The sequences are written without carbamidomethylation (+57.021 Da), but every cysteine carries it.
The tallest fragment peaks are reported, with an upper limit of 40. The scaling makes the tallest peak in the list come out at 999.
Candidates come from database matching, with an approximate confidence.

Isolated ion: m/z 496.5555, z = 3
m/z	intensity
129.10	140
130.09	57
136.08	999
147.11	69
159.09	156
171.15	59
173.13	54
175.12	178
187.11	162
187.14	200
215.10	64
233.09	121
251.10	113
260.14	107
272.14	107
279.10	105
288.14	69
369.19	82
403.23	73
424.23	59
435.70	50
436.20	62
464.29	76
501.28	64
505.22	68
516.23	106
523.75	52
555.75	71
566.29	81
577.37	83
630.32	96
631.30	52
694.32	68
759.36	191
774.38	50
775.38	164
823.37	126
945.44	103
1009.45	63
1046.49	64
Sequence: YDVTWEEM(ox)RDK
Estimated probability: 99%
Molecular formula: C64H94N16O23S | Calculated mass: 1486.6398 Da | Precursor error: +3.2 ppm | Bond coverage: 6 of 10 | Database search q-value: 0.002 | Protein: ER membrane protein complex subunit 2 (Emc2, Q9CRD2) | Position in protein: 8-18 | Organism: Mus musculus | Measured neutral mass: 1486.645 Da | Order not shown by the fragments: Y1-D2, E7-D10
Annotated peaks: 129.10 = y1-H2O; 130.09 = y1-NH3; 136.08 = Y immonium; 147.11 = y1; 159.09 = W immonium; 187.11 = int(DV-CO); 215.10 = int(DV); 251.10 = a2; 260.14 = int(TW-CO); 272.14 = int(RD); 279.10 = b2; 288.14 = int(TW); 501.28 = y4-CH4SO; 505.22 = y7++; 523.75 = y8-CH4SO++; 555.75 = y8++; 630.32 = y5-CH4SO; 694.32 = y5; 759.36 = y6-CH4SO; 823.37 = y6; 945.44 = y7-CH4SO; 1009.45 = y7; 1046.49 = y8-CH4SO

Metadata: The sample originates from Mus musculus. Tissue lysed in RIPA buffer, acetone precipitated, reduced and alkylated, separated by SDS-PAGE, each lane cut into 15 slices and digested in-gel with trypsin; nanoLC-MS/MS on Orbitrap Fusion, 30 min C18 gradient, HCD, data-dependent label-free acquisition. Protease used: trypsin. Mass spectrometer Orbitrap Fusion, fragmentation HCD.